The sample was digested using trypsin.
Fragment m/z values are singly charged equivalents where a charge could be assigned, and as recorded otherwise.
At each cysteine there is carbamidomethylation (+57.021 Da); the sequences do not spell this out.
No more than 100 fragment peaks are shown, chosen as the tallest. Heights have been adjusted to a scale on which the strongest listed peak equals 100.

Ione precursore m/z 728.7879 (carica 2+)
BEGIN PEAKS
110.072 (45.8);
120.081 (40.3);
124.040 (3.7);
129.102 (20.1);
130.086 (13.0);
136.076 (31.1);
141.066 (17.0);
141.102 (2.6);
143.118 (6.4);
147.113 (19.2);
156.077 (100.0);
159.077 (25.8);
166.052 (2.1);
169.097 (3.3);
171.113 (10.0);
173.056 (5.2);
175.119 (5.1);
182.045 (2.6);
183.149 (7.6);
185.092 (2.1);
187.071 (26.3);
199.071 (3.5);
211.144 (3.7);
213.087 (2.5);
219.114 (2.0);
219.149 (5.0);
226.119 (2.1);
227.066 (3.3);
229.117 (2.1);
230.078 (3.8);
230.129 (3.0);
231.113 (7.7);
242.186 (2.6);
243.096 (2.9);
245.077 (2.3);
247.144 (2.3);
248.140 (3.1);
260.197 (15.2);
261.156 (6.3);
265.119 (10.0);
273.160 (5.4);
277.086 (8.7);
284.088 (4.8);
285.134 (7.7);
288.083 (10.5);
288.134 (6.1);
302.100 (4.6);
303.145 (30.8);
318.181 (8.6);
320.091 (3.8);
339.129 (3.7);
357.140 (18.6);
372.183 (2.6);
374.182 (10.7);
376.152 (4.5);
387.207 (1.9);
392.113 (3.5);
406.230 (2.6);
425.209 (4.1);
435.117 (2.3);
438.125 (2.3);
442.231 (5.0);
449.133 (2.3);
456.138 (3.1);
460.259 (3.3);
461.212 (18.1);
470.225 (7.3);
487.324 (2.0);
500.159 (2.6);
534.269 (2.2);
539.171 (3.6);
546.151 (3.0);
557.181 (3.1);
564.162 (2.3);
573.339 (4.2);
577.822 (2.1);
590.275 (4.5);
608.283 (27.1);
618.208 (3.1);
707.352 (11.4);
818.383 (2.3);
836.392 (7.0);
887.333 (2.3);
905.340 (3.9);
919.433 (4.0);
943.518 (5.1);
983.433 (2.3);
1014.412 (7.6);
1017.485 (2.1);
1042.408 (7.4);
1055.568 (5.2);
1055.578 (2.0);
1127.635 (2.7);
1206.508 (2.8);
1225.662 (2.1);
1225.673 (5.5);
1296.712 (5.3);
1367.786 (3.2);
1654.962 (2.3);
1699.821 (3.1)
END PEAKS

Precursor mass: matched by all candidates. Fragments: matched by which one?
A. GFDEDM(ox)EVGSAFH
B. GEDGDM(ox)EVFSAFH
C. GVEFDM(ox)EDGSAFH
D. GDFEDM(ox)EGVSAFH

B (GEDGDM(ox)EVFSAFH). Matched ions (b and y): 4 for A, 10 for B, 4 for C and 5 for D.

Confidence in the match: very high, 99%
Interpreted peaks: 110.072 Imm-H, 120.081 Imm-F, 156.077 y1, 159.077 a2, 173.056 DG internal, 187.071 b2, 219.114 AF internal, 219.149 VF-CO internal, 227.066 ED-H2O internal, 229.117 EV internal, 245.077 ED internal, 247.144 VF internal, 277.086 M(ox)E internal, 284.088 b3-H2O, 285.134 y2-H2O, 288.083 DGD internal, 302.100 b3, 303.145 y2, 320.091 GDM(ox) internal, 374.182 y3, 376.152 M(ox)EV internal, 392.113 DM(ox)E internal, 435.117 DGDM(ox) internal, 449.133 GDM(ox)E internal, 456.138 b5-H2O, 461.212 y4, 557.181 b6-CH4SO, 590.275 y5-H2O, 608.283 y5, 707.352 y6, 818.383 y7-H2O, 836.392 y7, 919.433 y8-CH4SO, 983.433 y8, 1206.508 y11-CH4SO